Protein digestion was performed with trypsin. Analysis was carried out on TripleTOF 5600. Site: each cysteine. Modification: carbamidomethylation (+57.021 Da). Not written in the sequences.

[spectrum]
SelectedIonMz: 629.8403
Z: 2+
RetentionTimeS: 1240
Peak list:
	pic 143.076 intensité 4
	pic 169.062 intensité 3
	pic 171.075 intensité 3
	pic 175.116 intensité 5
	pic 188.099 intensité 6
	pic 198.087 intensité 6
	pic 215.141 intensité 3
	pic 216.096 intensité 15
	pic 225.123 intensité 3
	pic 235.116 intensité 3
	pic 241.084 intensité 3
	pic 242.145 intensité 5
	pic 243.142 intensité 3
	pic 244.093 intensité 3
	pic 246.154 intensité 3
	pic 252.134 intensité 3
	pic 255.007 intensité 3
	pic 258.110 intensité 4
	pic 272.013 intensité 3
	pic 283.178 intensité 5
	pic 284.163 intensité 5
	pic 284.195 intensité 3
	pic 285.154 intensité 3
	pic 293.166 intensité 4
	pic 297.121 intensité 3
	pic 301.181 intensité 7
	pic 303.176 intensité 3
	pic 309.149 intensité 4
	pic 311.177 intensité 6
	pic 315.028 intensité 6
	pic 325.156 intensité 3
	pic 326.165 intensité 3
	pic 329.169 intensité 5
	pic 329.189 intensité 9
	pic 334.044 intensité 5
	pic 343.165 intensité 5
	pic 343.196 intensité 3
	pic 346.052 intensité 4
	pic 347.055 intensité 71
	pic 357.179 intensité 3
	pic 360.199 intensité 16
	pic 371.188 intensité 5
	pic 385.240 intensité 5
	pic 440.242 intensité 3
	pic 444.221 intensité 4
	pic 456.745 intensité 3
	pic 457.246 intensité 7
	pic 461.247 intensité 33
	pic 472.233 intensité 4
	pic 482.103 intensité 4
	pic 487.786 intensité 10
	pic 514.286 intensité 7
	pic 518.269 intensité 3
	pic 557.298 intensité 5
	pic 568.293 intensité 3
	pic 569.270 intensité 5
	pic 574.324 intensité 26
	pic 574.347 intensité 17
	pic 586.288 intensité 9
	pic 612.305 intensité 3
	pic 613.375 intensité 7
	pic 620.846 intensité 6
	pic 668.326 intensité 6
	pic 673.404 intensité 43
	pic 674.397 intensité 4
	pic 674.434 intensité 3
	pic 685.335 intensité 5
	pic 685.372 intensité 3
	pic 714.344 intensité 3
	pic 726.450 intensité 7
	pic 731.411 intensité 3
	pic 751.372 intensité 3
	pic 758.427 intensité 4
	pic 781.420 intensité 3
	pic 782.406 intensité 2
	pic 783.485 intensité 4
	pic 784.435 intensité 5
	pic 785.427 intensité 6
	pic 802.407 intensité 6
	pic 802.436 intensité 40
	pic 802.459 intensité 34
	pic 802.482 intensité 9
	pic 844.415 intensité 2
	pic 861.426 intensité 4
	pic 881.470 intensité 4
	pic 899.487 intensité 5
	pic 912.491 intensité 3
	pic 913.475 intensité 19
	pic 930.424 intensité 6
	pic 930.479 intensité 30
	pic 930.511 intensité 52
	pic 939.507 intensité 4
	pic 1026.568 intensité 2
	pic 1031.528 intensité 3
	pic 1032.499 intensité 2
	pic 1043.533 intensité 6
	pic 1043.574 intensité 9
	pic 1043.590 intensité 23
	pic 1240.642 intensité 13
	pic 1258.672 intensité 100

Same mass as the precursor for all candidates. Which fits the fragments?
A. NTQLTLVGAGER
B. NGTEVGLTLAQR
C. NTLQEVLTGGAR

Select C (NTLQEVLTGGAR). A count of matched b and y ions gives 5 for A, 3 for B and 16 for C.

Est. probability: 99%
Fragment ions:
175.116: y1
188.099: a2
198.087: b2-H2O
215.141: int TL
216.096: b2
246.154: y2
258.110: int QE
301.181: a3
303.176: y3
311.177: b3-H2O
329.189: b3
343.165: y4-NH3
343.196: int TLQ
357.179: int QEV
360.199: y4
371.188: int LQE
444.221: y5-NH3
456.745: y9-H2O++
457.246: b4
461.247: y5
472.233: int TLQE
557.298: y6-NH3
568.293: b5-H2O
569.270: b5-NH3
574.324: y6
586.288: b5
620.846: p-H2O++
668.326: b6-NH3
673.404: y7
674.397: y7 isotope
685.335: b6
781.420: b7-NH3
784.435: y8-H2O
785.427: y8-NH3
802.436: y8
881.470: b8-H2O
899.487: b8
912.491: y9-H2O
913.475: y9-NH3
930.511: y9
939.507: b9-NH3
1026.568: y10-NH3
1043.590: y10
1258.672: p